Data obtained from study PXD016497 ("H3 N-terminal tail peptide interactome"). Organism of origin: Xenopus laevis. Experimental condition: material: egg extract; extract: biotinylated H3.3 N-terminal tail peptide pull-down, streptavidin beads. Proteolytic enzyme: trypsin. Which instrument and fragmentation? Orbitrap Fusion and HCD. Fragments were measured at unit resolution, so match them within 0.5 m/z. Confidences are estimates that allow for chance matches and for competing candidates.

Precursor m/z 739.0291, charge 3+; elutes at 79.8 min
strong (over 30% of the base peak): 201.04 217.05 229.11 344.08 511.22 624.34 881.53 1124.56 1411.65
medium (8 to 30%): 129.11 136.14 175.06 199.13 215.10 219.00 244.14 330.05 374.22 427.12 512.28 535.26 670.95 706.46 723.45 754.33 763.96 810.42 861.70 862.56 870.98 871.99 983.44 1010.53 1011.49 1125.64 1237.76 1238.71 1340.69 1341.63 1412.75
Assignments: 374.22 -> y3 +NLK | 511.22 -> y4 +H | 624.34 -> y5 +L | 723.45 -> y6 +V | 810.42 -> y7 +S | 881.53 -> y8 +A | 1010.53 -> y9 +E | 1124.56 -> y10 +N | 1237.76 -> y11 +L | 1340.69 -> y12 +C | 670.95 -> y12^2+ | 1411.65 -> y13 +A | 870.98 -> y16^2+ +SEL | 229.11 -> b2 +VE | 344.08 -> b3 +D | 129.11 -> y1-H2O | 201.04 -> a2 | 754.33 -> y14-NH3^2+ or y14-H2O^2+ | 512.28 -> y4 M+1 | 1011.49 -> y9 M+1 | 1125.64 -> y10 M+1 | 1341.63 -> y12 M+1 | 1412.75 -> y13 M+1
First choice: VEDMSELACLNEASVLHNLK
Estimated confidence: 99%
PTMs: none
Elemental formula: C93H155N25O33S2
Error: -0.3 ppm
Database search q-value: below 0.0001
Precursor neutral mass: 2214.065 Da
Order not fixed by the main ion series: V1-E2, S5-L7, N18-K20